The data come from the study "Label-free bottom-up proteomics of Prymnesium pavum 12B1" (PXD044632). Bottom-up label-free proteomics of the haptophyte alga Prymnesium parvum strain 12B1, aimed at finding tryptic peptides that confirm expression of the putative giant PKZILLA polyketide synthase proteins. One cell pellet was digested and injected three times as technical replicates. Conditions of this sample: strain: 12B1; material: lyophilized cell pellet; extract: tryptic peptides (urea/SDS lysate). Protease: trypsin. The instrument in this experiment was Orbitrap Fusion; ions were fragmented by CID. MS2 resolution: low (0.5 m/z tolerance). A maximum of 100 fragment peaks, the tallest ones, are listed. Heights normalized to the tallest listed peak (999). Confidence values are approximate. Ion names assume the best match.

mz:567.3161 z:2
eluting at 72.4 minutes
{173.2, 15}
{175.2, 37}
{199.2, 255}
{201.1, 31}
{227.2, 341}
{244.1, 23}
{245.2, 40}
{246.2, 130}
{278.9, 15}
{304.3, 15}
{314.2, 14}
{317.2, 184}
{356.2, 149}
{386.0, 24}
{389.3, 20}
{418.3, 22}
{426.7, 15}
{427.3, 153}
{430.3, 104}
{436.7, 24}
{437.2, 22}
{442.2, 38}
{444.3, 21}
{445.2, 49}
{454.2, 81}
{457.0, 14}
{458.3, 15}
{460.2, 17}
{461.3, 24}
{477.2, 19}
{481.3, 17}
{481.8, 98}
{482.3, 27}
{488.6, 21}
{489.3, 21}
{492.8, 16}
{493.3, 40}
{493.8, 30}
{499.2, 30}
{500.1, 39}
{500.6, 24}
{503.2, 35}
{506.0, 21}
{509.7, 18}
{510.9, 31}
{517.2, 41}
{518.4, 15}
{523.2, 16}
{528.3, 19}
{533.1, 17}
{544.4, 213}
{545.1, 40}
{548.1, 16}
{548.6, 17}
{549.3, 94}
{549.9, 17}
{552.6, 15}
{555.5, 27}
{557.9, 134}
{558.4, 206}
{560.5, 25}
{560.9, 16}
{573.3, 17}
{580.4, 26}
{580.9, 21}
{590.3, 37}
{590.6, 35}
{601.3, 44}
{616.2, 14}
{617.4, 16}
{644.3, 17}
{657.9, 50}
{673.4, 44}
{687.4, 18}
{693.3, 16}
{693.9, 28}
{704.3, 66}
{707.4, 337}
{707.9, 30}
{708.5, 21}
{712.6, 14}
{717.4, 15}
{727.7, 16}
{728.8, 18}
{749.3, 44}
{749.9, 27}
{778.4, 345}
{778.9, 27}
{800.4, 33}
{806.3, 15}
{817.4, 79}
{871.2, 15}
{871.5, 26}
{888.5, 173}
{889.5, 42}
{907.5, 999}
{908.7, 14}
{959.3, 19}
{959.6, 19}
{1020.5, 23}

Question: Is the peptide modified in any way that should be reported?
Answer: Negative.

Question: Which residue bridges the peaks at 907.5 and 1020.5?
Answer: A residue mass of 113.1, that of leucine or isoleucine (L/I), matches the observed gap of 113.0.

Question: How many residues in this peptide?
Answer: The peptide is 10 residues long.

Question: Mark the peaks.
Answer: 175.2 = y1 +R, 246.2 = y2 +A, 317.2 = y3 +A, 430.3 = y4 +L, 544.4 = y5 +N, 707.4 = y6 +Y, 778.4 = y7 +A, 907.5 = y8 +E, 454.2 = y8(2+), 1020.5 = y9 +L, 227.2 = b2 +LL, 356.2 = b3 +E, 427.3 = b4 +A, 590.3 = b5 +Y, 704.3 = b6 +N, 817.4 = b7 +L, 888.5 = b8 +A, 800.4 = b7-NH3, 871.5 = b8-NH3, 199.2 = a2, 558.4 = precursor-H2O(2+)

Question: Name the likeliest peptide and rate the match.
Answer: LLEAYNLAAR
Probability correct: 99%